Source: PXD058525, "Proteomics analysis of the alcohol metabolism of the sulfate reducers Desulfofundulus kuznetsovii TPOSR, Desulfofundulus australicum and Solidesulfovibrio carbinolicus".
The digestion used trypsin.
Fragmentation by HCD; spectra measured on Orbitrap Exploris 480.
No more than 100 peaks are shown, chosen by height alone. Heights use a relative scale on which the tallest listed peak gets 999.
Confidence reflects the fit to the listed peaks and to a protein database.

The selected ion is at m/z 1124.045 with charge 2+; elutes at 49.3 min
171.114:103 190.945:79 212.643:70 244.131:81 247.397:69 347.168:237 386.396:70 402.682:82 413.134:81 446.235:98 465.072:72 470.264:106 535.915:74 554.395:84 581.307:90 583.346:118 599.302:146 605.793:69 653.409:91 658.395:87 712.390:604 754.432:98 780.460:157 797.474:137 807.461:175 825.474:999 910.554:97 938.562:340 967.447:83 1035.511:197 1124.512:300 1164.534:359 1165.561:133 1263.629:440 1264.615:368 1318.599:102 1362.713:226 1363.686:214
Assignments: 347.17 [y(3) +GDR], 446.24 [y(4) +V], 658.40 [y(6) +VL], 1035.51 [y(9) +FDD], 1164.53 [y(10) +E], 1263.63 [y(11) +V], 1362.71 [y(12) +V], 171.11 [b(2) +GI], 967.45 [b(10)-17]
Best match: GIEEDGGNLVVEFDDVLVGDR
Match probability: 90%
Could also be: nothing close
Mods: none; Formula: C96H151N25O37; Calculated mass: 2246.0703 Da; Backbone bonds with an ion: 8 of 20; Precursor neutral mass: 2246.075 Da; Residues whose order the peaks leave open: G1-I2, E3-L9, F13-D15, V16-L17, G19-R21